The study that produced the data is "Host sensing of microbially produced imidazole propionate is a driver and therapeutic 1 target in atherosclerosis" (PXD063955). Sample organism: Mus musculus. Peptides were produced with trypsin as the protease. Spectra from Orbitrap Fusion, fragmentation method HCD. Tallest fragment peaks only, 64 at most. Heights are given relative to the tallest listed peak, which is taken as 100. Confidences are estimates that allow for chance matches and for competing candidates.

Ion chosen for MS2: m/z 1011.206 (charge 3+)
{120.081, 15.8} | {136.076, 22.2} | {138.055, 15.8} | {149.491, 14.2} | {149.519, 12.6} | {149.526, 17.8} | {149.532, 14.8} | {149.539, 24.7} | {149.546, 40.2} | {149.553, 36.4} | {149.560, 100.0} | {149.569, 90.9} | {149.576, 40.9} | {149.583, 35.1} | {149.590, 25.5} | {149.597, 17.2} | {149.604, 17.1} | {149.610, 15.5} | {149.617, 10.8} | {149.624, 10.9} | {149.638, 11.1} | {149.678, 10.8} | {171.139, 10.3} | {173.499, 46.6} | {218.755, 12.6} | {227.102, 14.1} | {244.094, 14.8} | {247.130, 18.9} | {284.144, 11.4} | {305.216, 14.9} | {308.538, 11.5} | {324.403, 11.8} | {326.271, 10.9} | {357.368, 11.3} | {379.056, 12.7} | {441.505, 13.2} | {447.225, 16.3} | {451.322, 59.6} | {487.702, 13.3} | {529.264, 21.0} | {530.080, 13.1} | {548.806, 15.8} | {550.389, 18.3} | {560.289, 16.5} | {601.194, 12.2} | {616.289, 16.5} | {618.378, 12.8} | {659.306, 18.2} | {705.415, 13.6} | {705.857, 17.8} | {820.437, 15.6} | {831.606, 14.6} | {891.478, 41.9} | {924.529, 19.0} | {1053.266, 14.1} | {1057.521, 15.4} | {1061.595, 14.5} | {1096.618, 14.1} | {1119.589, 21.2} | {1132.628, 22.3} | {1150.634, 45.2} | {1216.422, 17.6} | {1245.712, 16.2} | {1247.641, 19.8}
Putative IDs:
- [+304.2071]-AEISN[+0.9840]AIDQYVTGTIGEGEDLVK[+304.2071] - 90%
Modified residues: a TMTpro tag on the N-terminus, deamidation on N5 and a TMTpro tag on K23 | Molecular formula: C120[13C]14H217N27[15N]4O47 | Bond coverage: 9 of 22 | From protein: Bifunctional purine biosynthesis protein ATIC (Atic, Q9CWJ9) | Taxon: Mus musculus | Observed mass: 3030.596 Da
Peak assignments:
451.322 → y1
1150.634 → y8
891.478 → b6
1132.628 → y8-H2O
136.076 → imm. Y
1119.589 → b8
1247.641 → b9
550.389 → y2
1245.712 → y9-H2O
820.437 → b5
305.216 → whole tag
244.094 → internal GEG
705.415 → b4
618.378 → b3